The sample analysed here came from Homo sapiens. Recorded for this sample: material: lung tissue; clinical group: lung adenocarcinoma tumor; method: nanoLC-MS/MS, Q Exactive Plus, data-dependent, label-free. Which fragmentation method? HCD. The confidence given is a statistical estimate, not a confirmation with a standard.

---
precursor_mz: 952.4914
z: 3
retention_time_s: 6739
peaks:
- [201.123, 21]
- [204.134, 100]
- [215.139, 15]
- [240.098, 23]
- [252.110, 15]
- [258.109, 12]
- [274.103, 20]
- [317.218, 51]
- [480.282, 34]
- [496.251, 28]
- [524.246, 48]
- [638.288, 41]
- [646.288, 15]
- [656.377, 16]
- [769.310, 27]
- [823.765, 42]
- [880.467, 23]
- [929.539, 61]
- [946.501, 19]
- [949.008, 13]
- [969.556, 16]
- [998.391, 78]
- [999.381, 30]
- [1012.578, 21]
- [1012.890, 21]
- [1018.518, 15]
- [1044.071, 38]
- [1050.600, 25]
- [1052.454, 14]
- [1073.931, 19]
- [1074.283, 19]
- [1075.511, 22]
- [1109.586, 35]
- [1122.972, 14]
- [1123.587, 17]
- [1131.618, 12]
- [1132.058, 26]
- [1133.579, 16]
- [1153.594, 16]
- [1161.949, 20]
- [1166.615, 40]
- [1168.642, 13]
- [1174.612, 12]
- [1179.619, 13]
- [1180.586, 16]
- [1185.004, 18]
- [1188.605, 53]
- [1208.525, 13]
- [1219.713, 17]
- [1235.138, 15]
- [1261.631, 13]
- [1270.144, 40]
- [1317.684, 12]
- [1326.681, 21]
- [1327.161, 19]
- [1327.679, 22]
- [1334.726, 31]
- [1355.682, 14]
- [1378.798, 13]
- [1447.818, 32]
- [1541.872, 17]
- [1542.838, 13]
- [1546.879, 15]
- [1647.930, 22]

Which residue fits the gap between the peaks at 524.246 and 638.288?
Here the gap is 114.042, a match for asparagine (N) with its residue mass of 114.043.

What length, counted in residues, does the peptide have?
The peptide has 26 residues.

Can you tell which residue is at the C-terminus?
K, that is, lysine.

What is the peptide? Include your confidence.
{"TDGLHNMGGDPITVIDEIRDLLYIGK": "99%"}

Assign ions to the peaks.
  201.123 int TV
  204.134 y_2
  215.139 int IT
  252.110 int HN
  274.103 b_3
  317.218 y_3
  480.282 y_4
  496.251 a_5
  524.246 b_5
  638.288 b_6
  646.288 b_13-H2O²⁺
  880.467 y_24³⁺
  929.539 y_16²⁺
  946.501 precursor-H2O³⁺
  998.391 b_10
  1044.071 y_19²⁺
  1075.511 b_20²⁺
  1109.586 y_20²⁺
  1132.058 b_21²⁺
  1166.615 y_21²⁺
  1188.605 b_22²⁺
  1208.525 b_12
  1219.713 y_10
  1235.138 y_22²⁺
  1261.631 b_23-NH3²⁺
  1270.144 b_23²⁺
  1317.684 y_11-NH3
  1326.681 b_24²⁺
  1334.726 y_11
  1447.818 y_12
  1546.879 y_13
  1647.930 y_14